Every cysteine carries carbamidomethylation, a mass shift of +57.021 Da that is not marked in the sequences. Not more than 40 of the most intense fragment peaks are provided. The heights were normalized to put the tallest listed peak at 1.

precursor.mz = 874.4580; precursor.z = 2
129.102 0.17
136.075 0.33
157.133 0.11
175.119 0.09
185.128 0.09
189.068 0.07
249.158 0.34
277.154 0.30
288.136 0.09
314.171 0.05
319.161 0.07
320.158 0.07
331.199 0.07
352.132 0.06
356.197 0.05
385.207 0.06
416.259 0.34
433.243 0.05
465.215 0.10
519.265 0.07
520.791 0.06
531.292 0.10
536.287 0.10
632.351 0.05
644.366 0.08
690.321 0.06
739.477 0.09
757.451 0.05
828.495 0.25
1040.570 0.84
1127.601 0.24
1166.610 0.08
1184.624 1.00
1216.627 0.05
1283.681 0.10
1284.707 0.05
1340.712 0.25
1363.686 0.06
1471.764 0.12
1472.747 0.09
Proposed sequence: YLMGVGSPDALIDGALR
Posterior probability: 99%
Modified residues: none
Chemical formula: C77H126N20O24S
Monoisotopic mass: 1746.8975 Da
Intensity explained: 81%
Backbone bonds with an ion: 12 of 16
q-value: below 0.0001
Species: Bacillus atrophaeus
Explained peaks: imm(Y) = 136.075 | int(AL-CO) = 157.133 | y1 = 175.119 | int(AL) = 185.128 | int(MG) = 189.068 | a2 = 249.158 | b2 = 277.154 | int(MGV) = 288.136 | y4 = 416.259 | b4 = 465.215 | y10²⁺ = 520.791 | y5 = 531.292 | y6 = 644.366 | b7-H2O = 690.321 | y7 = 757.451 | y8 = 828.495 | y10 = 1040.570 | y11 = 1127.601 | y12-H2O = 1166.610 | y12 = 1184.624 | y13 = 1283.681 | y14 = 1340.712 | y15 = 1471.764

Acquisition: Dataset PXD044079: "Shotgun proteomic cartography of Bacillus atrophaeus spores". The sample material stems from Bacillus atrophaeus ATCC 9372. Conditions of this sample: strain: ATCC 9372; material: spores; extract: SDS-PAGE single band, trypsin digest. Proteins were proteolysed with trypsin. Instrument for these spectra: Q Exactive HF.